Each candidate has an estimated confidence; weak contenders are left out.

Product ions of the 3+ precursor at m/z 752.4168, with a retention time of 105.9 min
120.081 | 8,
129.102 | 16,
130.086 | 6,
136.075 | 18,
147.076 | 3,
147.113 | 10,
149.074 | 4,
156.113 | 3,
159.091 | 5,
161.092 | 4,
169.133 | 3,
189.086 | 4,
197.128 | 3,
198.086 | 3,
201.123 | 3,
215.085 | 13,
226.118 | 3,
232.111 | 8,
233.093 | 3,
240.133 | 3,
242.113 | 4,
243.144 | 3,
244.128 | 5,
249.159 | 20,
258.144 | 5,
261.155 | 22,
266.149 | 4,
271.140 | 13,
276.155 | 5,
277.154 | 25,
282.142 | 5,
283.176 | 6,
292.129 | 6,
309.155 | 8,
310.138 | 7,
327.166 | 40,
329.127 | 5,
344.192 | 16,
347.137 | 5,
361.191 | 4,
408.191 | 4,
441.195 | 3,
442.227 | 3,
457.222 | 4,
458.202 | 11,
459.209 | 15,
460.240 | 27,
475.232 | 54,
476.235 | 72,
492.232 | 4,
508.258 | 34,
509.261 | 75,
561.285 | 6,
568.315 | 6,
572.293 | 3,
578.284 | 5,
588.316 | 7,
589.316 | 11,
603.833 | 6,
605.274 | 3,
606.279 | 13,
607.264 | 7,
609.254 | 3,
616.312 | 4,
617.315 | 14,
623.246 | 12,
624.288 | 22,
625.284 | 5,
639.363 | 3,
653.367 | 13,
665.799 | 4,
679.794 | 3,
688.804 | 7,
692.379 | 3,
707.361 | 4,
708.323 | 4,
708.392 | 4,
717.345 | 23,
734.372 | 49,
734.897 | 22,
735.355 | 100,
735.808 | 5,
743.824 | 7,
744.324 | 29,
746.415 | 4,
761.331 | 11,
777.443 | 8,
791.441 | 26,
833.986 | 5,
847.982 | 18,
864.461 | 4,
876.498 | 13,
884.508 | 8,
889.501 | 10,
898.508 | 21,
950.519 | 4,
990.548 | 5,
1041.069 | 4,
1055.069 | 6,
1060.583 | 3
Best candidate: RRE(+57.02)PLPSLEAVYLITPSEK
Estimated confidence: very low, 25%
Runners-up: (+57.02)-RREPLPSLEAVYLITPSEK - very low, 10%; RREPLPSLE(+57.02)AVYLITPSEK - very low, 5%; none of these - low, 60%
These differ only in where the modification sits.
Explained peaks under the best match:
129.102	y1-H2O
130.086	y1-NH3
136.075	imm. Y
147.113	y1
258.144	y2-H2O
276.155	y2
442.227	y4-H2O
460.240	y4
561.285	y5
568.315	b9^2+
603.833	b10^2+
653.367	b11^2+
692.379	b5-NH3
734.897	b12^2+
746.415	precursor-H2O^3+
791.441	b13^2+
847.982	b14^2+
889.501	b15-H2O^2+
898.508	b15^2+
950.519	y8
990.548	b17^2+
1041.069	y18-H2O^2+
1055.069	b18^2+

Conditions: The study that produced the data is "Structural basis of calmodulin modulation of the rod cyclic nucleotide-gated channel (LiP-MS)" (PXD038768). Sample from Bos taurus. Recorded for this sample: material: rod outer segment membranes. The peptides come from proteins digested with trypsin. Run on Orbitrap Exploris 480, fragmented with HCD.